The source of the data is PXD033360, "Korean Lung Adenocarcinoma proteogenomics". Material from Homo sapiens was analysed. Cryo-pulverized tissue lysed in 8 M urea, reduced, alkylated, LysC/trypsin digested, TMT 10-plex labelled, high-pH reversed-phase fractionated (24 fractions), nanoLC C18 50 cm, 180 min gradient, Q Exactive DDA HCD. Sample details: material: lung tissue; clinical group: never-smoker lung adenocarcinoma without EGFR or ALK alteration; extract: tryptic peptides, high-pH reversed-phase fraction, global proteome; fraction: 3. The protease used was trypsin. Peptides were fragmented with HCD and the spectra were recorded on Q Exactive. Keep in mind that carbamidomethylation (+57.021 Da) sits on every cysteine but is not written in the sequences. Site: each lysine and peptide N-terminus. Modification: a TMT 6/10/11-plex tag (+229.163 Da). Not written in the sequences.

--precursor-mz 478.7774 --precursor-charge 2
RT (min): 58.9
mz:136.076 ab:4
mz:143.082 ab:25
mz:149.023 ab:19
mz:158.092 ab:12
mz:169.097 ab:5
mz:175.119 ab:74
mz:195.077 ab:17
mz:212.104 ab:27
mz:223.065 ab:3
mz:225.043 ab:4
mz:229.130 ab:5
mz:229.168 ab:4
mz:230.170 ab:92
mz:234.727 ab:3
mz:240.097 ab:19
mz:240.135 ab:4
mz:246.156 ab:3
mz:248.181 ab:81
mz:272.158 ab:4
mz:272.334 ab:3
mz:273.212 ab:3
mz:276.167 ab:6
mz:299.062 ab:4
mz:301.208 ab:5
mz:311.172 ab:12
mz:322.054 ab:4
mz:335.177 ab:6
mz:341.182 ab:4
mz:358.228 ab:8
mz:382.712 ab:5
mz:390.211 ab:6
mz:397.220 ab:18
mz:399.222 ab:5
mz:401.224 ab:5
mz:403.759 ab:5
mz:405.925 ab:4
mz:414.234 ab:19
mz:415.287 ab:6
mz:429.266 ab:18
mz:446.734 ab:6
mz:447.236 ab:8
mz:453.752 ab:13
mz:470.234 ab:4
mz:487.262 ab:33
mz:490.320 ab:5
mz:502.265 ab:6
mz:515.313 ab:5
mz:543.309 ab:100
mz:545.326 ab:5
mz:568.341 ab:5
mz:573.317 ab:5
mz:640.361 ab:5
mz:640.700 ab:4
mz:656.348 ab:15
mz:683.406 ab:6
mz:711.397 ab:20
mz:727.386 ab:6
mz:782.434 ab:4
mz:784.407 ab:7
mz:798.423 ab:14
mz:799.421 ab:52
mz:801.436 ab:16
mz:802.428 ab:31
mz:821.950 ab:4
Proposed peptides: {"AGANPAAR": "almost certain"}
Calculated mass: 955.5402 Da | Precursor error: +0.0 ppm | Matched intensity: 43% | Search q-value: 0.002 | Protein match: NF-kappa-B inhibitor beta (NFKBIB, Q15653) | Position in protein: 263-270 | Organism: Homo sapiens | Precursor neutral mass: 955.540 Da
Annotated peaks:
| m/z | ion |
|---|---|
| 175.119 | y_1 |
| 246.156 | y_2 |
| 656.348 | y_7 |
| 301.208 | b_1 |
| 358.228 | b_2 |
| 429.266 | b_3 |
| 543.309 | b_4 |
| 640.361 | b_5 |
| 711.397 | b_6 |
| 782.434 | b_7 |
| 158.092 | y_1-NH3 |
| 229.130 | y_2-NH3 |
| 397.220 | y_4-NH3 |
| 273.212 | a_1 |
| 515.313 | a_4 |
| 683.406 | a_6 |
| 240.135 | int(PAA) |
| 230.170 | tag ion |